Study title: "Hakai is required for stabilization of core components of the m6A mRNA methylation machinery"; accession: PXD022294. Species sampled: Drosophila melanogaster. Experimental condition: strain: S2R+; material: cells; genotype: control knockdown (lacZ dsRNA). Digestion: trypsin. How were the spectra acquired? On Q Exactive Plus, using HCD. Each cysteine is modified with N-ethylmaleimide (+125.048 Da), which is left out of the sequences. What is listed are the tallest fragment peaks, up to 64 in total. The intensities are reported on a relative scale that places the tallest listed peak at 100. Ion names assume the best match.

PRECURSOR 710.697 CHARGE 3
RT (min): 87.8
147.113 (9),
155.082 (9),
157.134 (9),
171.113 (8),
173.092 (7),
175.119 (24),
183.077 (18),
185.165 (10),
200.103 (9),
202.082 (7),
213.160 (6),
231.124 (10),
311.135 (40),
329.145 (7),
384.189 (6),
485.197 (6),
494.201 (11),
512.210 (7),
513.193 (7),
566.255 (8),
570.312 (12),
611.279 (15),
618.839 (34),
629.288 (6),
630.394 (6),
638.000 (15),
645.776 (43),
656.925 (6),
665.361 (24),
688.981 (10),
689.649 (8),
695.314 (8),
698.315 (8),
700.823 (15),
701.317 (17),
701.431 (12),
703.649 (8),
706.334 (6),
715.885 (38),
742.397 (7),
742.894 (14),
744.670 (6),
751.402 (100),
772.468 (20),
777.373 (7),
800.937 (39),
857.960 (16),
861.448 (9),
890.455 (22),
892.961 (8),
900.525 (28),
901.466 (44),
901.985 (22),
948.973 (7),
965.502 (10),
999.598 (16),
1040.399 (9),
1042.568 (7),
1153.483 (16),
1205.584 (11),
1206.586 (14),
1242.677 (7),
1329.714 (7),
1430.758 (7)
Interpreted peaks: y1+ +R 175.119, y5+ 630.394, y6+ +A 701.431, y7+ +A 772.468, y8+ +Q 900.525, y9+ +V 999.598, y11+ +NE 1242.677, y12+ +S 1329.714, y12++ 665.361, y13+ +T 1430.758, y13++ 715.885, y14++ +A 751.402, y15++ +V 800.937, y16++ +N 857.960, y17++ +S 901.466, y18++ +Q 965.502, b3+ +EAQ 329.145, b6+ +SNV 629.288, y14-H2O++ 742.397, y14-NH3++ 742.894, y17-NH3++ 892.961, b2-H2O+ 183.077, b3-H2O+ 311.135, b5-H2O+ 512.210, b5-NH3+ 513.193, b6-H2O+ 611.279, a2+ 173.092, VA internal 171.113, AQ internal 200.103, SN internal 202.082
Likeliest peptide: EAQSNVATSNEVQAAEVVKR
Chance of being right: 99%
Chemical formula: C87H148N28O34; Bonds covered: 14 of 19; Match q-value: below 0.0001; Species: Drosophila melanogaster; Order taken from the database: E1-A2, N10-E11, E16-K19